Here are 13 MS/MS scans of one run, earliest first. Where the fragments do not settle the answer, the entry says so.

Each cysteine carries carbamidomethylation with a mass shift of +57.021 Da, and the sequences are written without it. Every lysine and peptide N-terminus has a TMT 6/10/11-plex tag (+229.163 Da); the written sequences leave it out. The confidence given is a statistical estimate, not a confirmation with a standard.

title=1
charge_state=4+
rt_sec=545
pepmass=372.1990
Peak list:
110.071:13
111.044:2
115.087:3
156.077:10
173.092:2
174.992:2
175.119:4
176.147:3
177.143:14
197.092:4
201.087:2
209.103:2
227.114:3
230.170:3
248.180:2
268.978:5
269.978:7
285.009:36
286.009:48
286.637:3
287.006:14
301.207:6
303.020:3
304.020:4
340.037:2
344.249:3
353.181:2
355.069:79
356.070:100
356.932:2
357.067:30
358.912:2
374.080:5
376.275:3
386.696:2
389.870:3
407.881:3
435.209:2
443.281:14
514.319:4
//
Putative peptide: AAAAAETVHAHAH
How sure: highly likely, 90%
Lower-ranked matches: nothing close
Chemical formula: C61[13C]4H101N20[15N]O19
Monoisotopic mass: 1484.7687 Da
Precursor error: -1.2 ppm
Specificity: one end was not made by the enzyme
Explained peaks: 156.08 -> y1, 227.11 -> y2, 435.21 -> y4, 286.64 -> y5^2, 386.70 -> y7^2, 301.21 -> b1, 443.28 -> b3, 514.32 -> b4, 209.10 -> y2-H2O, 344.25 -> a2, 110.07 -> imm H, 230.17 -> intact tag

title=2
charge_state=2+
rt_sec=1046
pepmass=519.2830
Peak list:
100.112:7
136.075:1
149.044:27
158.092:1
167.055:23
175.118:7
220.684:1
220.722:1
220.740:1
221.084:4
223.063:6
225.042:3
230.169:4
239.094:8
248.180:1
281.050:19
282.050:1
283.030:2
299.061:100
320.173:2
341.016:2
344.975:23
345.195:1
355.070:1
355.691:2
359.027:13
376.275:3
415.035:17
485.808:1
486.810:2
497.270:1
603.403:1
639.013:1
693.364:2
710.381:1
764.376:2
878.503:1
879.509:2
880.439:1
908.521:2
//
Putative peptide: N(deam)NFGTVR
How sure: about even, 45%
Lower-ranked matches: nothing close
Explained peaks: 175.12 -> y1, 693.36 -> y6, 345.20 -> b1, 764.38 -> b5, 158.09 -> y1-NH3, 230.17 -> intact tag

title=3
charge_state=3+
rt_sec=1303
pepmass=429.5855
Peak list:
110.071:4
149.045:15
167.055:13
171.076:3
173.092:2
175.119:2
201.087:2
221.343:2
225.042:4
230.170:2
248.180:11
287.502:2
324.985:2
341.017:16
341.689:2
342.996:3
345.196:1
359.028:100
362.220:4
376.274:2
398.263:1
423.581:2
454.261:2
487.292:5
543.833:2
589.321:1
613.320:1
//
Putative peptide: not identified

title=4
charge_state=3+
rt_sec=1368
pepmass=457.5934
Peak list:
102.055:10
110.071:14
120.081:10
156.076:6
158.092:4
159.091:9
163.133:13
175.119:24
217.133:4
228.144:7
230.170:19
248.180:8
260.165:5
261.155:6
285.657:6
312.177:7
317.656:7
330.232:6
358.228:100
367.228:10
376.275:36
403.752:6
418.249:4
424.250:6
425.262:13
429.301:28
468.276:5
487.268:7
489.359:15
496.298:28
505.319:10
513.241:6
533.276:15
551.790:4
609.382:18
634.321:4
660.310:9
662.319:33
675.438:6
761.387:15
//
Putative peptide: STDEVLAIHR with an M+1 precursor
How sure: almost certain, 99%
Lower-ranked matches: nothing close
Chemical formula: C56[13C]4H101N16[15N]O19
Monoisotopic mass: 1368.7564 Da
Explained peaks: 175.12 -> y1, 312.18 -> y2, 425.26 -> y3, 496.30 -> y4, 609.38 -> y5, 418.25 -> b2, 533.28 -> b3, 662.32 -> b4, 761.39 -> b5, 158.09 -> y1-NH3, 634.32 -> a4, 102.06 -> imm E, 110.07 -> imm H, 230.17 -> intact tag

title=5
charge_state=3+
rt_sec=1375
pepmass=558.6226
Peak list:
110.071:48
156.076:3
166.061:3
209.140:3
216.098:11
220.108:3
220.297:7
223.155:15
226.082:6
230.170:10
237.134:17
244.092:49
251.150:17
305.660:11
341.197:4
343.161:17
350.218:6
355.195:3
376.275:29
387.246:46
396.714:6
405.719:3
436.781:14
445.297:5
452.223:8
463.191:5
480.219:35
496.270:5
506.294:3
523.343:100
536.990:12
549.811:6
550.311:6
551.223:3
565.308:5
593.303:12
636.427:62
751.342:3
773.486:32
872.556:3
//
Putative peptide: EHNVTLSLGDGM(ox)R
How sure: about even, 45%
Lower-ranked matches: nothing close
Explained peaks: 551.22 -> y5, 751.34 -> y7, 496.27 -> b2, 305.66 -> b3^2, 355.20 -> b4^2, 405.72 -> b5^2, 396.71 -> b5-H2O^2, 110.07 -> imm H, 230.17 -> intact tag

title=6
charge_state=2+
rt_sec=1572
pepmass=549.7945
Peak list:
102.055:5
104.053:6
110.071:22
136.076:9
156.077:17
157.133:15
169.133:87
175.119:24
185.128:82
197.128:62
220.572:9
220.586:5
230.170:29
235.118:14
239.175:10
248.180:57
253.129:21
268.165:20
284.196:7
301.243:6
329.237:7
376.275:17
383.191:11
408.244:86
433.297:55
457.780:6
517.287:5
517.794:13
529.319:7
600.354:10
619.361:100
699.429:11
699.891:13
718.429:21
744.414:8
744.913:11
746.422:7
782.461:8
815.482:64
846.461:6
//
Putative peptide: LADAVM(ox)PH
How sure: more likely than not, 80%
Lower-ranked matches: nothing close
Explained peaks: 156.08 -> y1, 253.13 -> y2, 529.32 -> b3, 600.35 -> b4, 699.43 -> b5, 846.46 -> b6, 235.12 -> y2-H2O, 782.46 -> b6-CH4SO, 517.79 -> precursor-CH4SO^2, 104.05 -> imm M, 110.07 -> imm H, 230.17 -> intact tag

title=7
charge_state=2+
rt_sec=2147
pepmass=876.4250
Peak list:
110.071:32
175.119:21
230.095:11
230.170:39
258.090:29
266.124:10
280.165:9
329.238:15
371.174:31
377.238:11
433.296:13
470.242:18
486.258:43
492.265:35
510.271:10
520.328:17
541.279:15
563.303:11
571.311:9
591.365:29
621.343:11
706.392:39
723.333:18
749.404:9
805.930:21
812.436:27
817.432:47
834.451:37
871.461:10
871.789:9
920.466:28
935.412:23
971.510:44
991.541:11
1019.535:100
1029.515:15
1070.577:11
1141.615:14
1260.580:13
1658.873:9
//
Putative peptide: FDACPN(deam)GCVAAIAR
How sure: highly likely, 85%
Lower-ranked matches: nothing close
Chemical formula: C71[13C]4H119N20[15N]O23S2
Monoisotopic mass: 1750.8334 Da
Precursor error: +1.2 ppm
Explained peaks: 175.12 -> y1, 817.43 -> y8, 1029.52 -> y10, 1260.58 -> y12, 377.24 -> b1, 492.27 -> b2, 563.30 -> b3, 723.33 -> b4, 935.41 -> b6, 230.17 -> intact tag

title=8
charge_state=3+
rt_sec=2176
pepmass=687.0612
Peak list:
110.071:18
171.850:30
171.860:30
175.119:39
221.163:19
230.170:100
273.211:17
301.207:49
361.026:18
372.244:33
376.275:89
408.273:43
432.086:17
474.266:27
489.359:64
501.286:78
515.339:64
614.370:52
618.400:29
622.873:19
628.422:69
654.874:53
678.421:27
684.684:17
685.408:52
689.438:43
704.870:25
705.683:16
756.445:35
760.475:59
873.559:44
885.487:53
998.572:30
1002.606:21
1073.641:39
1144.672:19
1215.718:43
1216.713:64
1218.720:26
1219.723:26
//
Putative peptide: unidentified

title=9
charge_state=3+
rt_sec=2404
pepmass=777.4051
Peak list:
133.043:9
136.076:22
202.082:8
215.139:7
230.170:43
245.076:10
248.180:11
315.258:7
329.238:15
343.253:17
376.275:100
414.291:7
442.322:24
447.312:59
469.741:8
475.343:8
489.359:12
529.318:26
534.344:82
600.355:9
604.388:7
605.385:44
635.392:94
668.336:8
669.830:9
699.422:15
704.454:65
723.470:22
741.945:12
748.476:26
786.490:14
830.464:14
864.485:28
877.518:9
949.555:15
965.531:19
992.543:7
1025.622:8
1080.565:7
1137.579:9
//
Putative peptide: VLYVCTN(deam)GNSDELTSAK
How sure: almost certain, 98%
Lower-ranked matches: nothing close
Chemical formula: C94[13C]8H166N22[15N]2O35S
Monoisotopic mass: 2329.1877 Da
Precursor error: +2.5 ppm
Explained peaks: 376.28 -> y1, 447.31 -> y2, 534.34 -> y3, 635.39 -> y4, 748.48 -> y5, 877.52 -> y6, 992.54 -> y7, 329.24 -> b1, 442.32 -> b2, 605.39 -> b3, 704.45 -> b4, 864.49 -> b5, 965.53 -> b6, 1080.57 -> b7, 1137.58 -> b8, 202.08 -> NS internal, 215.14 -> LT internal, 245.08 -> DE internal, 133.04 -> imm C(cam), 136.08 -> imm Y, 230.17 -> intact tag

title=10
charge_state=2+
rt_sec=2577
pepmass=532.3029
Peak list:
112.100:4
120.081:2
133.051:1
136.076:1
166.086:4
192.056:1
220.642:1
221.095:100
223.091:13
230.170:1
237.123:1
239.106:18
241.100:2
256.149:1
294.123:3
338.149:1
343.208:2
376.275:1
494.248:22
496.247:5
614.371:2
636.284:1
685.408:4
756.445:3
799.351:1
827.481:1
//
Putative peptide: AIEAAAAAF
How sure: highly likely, 90%
Lower-ranked matches: nothing close
Chemical formula: C46[13C]4H79N10[15N]O14
Monoisotopic mass: 1062.5913 Da
Precursor error: -0.0 ppm
Specificity: one end was not made by the enzyme
Explained peaks: 166.09 -> y1, 237.12 -> y2, 614.37 -> b4, 685.41 -> b5, 756.45 -> b6, 827.48 -> b7, 120.08 -> imm F, 230.17 -> intact tag

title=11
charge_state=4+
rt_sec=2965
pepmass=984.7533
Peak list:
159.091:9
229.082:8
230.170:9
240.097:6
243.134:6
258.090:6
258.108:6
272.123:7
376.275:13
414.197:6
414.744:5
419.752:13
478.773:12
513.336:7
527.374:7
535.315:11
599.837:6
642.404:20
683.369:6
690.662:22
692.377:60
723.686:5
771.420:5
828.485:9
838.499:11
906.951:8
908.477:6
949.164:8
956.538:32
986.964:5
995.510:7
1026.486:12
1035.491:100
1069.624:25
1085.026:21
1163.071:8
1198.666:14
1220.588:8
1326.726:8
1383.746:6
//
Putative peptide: ALLDWQIEQGIN(deam)GVVPCGTTGESATLSHEEHK
How sure: highly likely, 90%
Lower-ranked matches: nothing close
Chemical formula: C165[13C]8H273N43[15N]2O57S
Monoisotopic mass: 3934.9777 Da
Precursor error: +1.6 ppm
Explained peaks: 376.28 -> y1, 513.34 -> y2, 771.42 -> y4, 908.48 -> y5, 995.51 -> y6, 906.95 -> y15^2, 986.96 -> y16^2, 1035.49 -> y17^2, 690.66 -> y17^3, 1085.03 -> y18^2, 723.69 -> y18^3, 1163.07 -> y20^2, 1220.59 -> y21^2, 527.37 -> b3, 642.40 -> b4, 828.49 -> b5, 956.54 -> b6, 1069.62 -> b7, 1198.67 -> b8, 1326.73 -> b9, 1383.75 -> b10, 1026.49 -> y17-H2O^2, 240.10 -> EQ-H2O internal, 243.13 -> IE internal, 258.09 -> PC internal, 258.11 -> EQ internal, 272.12 -> N(deam)GV internal, 414.20 -> QGIN(deam) internal, 159.09 -> imm W, 230.17 -> intact tag

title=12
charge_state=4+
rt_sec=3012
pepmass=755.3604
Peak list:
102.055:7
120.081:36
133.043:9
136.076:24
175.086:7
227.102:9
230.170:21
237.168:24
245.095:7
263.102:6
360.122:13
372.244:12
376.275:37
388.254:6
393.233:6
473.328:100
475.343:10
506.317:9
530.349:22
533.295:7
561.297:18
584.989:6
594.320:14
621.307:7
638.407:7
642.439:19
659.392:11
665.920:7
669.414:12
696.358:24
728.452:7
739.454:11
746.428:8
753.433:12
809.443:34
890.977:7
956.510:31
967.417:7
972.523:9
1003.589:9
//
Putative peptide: MATYIFPM(ox)DSAFYSGTDESGEPK
How sure: highly likely, 90%
Lower-ranked matches: nothing close
Chemical formula: C129[13C]8H202N26[15N]2O44S2
Monoisotopic mass: 3017.4080 Da
Precursor error: +1.5 ppm
Specificity: one end was not made by the enzyme
Explained peaks: 376.28 -> y1, 473.33 -> y2, 237.17 -> y2^2, 659.39 -> y4, 746.43 -> y5, 533.30 -> b3, 696.36 -> b4, 809.44 -> b5, 956.51 -> b6, 227.10 -> EP internal, 245.10 -> PM(ox) internal, 360.12 -> PM(ox)D internal, 102.06 -> imm E, 120.08 -> imm F, 136.08 -> imm Y, 230.17 -> intact tag

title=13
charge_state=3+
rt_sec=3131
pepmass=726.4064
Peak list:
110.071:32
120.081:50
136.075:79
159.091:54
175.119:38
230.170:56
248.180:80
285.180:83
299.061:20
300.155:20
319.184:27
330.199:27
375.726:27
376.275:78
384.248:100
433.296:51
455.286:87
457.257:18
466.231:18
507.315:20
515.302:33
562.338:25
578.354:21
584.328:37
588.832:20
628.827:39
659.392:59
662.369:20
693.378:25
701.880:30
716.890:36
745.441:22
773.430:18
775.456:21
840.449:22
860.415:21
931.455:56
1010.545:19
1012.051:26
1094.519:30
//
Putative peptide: AHQAIYLDDLFN(deam)LGK
How sure: about even, 50%
Lower-ranked matches: nothing close
Explained peaks: 376.28 -> y1, 433.30 -> y2, 319.18 -> b4^2, 375.73 -> b5^2, 457.26 -> b6^2, 628.83 -> b9^2, 110.07 -> imm H, 120.08 -> imm F, 136.08 -> imm Y, 230.17 -> intact tag

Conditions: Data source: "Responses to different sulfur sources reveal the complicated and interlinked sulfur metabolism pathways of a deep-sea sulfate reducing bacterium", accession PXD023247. Sample: Oceanidesulfovibrio marinus. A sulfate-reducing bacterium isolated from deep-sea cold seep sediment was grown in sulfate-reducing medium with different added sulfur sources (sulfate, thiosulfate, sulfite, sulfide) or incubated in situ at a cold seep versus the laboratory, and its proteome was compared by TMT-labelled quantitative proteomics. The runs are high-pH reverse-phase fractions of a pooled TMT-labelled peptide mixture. Sample conditions: run type: fraction series; strain: CS1; material: cells. For digestion, trypsin was used. Acquired on Q Exactive Plus with HCD.